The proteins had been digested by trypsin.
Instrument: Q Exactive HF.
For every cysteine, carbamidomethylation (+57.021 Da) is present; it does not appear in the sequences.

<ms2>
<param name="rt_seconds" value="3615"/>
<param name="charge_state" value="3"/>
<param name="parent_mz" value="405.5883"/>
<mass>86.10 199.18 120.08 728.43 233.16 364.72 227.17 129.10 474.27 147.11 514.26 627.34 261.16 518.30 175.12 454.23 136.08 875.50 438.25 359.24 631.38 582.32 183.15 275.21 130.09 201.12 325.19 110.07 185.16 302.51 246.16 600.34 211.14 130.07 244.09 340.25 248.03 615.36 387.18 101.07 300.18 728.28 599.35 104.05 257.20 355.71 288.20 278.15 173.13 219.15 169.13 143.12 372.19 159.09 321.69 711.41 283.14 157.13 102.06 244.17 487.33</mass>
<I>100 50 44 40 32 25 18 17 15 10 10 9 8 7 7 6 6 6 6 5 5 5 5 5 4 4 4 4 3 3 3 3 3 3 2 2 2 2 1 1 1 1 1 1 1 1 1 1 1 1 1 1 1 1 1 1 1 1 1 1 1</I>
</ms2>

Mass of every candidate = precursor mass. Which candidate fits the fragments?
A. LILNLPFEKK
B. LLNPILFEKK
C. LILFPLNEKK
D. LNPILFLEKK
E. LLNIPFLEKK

Option C, LILFPLNEKK. Matched b and y ions: 6 for A, 3 for B, 11 for C, 3 for D and 3 for E.

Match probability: 99%
Peak labels:
ion	m/z
imm L/I	86.10
imm E	102.06
imm F	120.08
y1-H2O	129.10
y1-NH3	130.09
y1	147.11
internal PL-CO	183.15
a2	199.18
internal PL	211.14
b2	227.17
internal LF-CO	233.16
internal NE	244.09
y2-H2O	257.20
internal LF	261.16
y2	275.21
internal PLN	325.19
b3	340.25
y6-H2O 2+	355.71
y6 2+	364.72
internal NEK	372.19
y7 2+	438.25
internal PLNE	454.23
b4	487.33
y4	518.30
internal PLNEK	582.32
y5	631.38
y6-NH3	711.41
y6	728.43
y7	875.50